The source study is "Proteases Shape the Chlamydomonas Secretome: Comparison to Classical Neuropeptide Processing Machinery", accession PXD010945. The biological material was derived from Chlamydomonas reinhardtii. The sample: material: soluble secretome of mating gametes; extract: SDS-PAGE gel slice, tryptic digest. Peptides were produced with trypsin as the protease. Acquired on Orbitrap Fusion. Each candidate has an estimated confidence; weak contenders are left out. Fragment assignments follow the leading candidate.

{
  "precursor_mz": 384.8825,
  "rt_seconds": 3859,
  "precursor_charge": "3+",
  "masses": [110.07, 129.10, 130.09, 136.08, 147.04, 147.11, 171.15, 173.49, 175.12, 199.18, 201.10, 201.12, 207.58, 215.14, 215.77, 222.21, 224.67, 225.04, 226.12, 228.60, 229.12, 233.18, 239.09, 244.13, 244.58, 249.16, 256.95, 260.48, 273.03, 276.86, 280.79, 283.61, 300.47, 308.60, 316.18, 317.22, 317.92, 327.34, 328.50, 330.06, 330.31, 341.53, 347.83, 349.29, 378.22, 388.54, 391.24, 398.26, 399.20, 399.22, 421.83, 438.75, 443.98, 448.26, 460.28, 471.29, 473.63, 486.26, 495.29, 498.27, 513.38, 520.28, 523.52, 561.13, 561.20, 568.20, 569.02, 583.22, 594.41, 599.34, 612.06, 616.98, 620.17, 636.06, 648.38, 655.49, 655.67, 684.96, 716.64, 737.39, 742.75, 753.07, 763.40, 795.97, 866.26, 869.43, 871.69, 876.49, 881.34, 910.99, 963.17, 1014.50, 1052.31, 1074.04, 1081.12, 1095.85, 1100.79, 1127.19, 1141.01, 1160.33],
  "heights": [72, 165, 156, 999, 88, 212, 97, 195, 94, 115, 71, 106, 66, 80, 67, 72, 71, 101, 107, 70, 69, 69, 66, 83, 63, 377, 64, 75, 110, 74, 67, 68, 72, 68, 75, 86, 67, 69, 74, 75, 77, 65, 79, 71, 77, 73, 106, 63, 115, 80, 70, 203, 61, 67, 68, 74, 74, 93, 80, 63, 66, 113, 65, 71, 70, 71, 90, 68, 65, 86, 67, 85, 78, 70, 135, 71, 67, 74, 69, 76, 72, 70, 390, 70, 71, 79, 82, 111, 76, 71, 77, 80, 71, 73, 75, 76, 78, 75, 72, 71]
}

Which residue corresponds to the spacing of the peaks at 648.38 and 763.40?
Gap 115.02: aspartate (D), residue mass 115.03.

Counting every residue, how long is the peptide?
9 residues.

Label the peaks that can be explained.
147.11 y1; 391.24 y3; 520.28 y4; 648.38 y5; 763.40 y6; 876.49 y7; 438.75 y7^2; 495.29 y8^2; 129.10 y1-H2O; 130.09 y1-NH3; 316.18 y5-NH3^2; 249.16 a2; 486.26 internal IDKE; 136.08 immonium Y

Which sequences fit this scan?
#1 YIIDKELMK | 99%

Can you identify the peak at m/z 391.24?
The signal at m/z 391.24 is annotated y3: the last 3 residues (LMK), charge 1+.

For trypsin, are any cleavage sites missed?
The sequence shows 1: after K5.

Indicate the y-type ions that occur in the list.
y1, y3, y4, y5, y6, y7 and y8.